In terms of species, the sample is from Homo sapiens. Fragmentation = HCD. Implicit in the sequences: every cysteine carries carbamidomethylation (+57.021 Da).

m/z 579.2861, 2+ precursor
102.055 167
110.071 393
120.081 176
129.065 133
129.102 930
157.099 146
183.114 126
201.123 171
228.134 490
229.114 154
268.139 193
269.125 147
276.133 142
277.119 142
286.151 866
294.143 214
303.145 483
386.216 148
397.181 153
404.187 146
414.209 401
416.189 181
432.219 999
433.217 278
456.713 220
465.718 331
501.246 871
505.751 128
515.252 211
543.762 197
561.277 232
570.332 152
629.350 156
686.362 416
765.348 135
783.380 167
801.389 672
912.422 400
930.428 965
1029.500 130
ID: AGVEN(+0.98)GKPTHF [90%]
Elemental formula: C51H76N14O17 | Mass error: +5.5 ppm | Matched intensity: 51% | Cleavages seen: 8 of 10 | Species: Homo sapiens | Residues whose order the peaks leave open: G6-K7, H10-F11
Labelled peaks:
102.055 immonium E
110.071 immonium H
120.081 immonium F
129.065 b2
228.134 b3
303.145 y2
404.187 y3
456.713 y8-H2O++
465.718 y8++
501.246 y4
515.252 y9++
543.762 y10++
686.362 y6
783.380 y7-H2O
801.389 y7
912.422 y8-H2O
930.428 y8
1029.500 y9